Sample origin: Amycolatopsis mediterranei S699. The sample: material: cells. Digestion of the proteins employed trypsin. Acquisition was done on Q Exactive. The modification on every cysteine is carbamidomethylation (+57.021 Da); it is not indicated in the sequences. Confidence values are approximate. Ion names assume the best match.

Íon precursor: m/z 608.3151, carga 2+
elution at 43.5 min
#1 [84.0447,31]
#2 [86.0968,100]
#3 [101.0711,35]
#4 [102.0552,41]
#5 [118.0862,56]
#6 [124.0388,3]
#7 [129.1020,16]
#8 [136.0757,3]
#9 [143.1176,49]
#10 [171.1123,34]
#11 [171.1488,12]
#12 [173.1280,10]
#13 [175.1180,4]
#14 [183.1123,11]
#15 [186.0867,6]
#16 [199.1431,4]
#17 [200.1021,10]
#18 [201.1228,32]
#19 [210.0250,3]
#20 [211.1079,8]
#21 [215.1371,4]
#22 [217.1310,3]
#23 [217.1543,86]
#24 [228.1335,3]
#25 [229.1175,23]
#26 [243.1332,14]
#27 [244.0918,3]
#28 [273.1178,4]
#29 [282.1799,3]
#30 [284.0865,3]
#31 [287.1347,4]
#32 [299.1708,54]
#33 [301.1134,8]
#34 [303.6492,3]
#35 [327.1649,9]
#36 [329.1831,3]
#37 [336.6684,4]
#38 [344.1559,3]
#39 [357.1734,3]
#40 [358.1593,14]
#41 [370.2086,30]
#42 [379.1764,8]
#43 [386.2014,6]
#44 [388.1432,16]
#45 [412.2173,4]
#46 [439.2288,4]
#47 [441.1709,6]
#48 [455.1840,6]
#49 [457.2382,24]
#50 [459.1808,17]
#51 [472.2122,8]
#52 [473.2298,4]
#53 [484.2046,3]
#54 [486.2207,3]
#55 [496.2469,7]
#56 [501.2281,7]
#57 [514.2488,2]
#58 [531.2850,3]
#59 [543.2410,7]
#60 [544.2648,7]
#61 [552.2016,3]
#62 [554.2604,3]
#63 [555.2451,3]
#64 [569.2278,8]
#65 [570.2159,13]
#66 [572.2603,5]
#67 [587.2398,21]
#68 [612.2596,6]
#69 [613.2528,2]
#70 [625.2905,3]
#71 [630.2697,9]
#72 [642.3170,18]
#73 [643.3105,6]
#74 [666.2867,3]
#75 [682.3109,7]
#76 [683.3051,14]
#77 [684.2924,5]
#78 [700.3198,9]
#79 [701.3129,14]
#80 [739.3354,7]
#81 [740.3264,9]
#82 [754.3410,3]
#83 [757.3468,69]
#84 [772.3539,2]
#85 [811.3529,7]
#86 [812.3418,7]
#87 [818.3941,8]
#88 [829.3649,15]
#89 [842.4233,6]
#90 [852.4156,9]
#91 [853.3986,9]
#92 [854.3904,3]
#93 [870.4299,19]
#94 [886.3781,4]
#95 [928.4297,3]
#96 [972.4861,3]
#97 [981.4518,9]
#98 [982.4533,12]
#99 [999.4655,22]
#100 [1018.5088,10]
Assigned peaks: Imm-E-H2O 84.0447, Imm-L/I 86.0968, Imm-Q 101.0711, Imm-E 102.0552, y1 118.0862, a2 143.1176, b2 171.1123, internal GQ 186.0867, y2-H2O 199.1431, internal QA 200.1021, internal DI-CO 201.1228, internal IE-CO 215.1371, y2 217.1543, internal VQ 228.1335, internal DI 229.1175, internal IE 243.1332, internal QD 244.0918, internal SGQ 273.1178, internal QAS 287.1347, b3 299.1708, internal GQD 301.1134, internal QASG 344.1559, internal QDI 357.1734, internal DIE 358.1593, b4 370.2086, internal VQAS 386.2014, internal SGQD 388.1432, b5-H2O 439.2288, b5 457.2382, internal QDIE 486.2207, b6-H2O 496.2469, b7-NH3 625.2905, b7 642.3170, b8-H2O 739.3354, b8-NH3 740.3264, b8 757.3468, b9-H2O 852.4156, b9-NH3 853.3986, b9 870.4299, b10-NH3 982.4533, b10 999.4655
Call: AVQASGQDIEVV
Conf.: almost certain, 99%
Formula: C51H86N14O20 | Calculated monoisotopic mass: 1214.6143 Da | Precursor mass error: +1.1 ppm | Cleavages seen: 9 of 11 | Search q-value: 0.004 | Precursor neutral mass: 1214.616 Da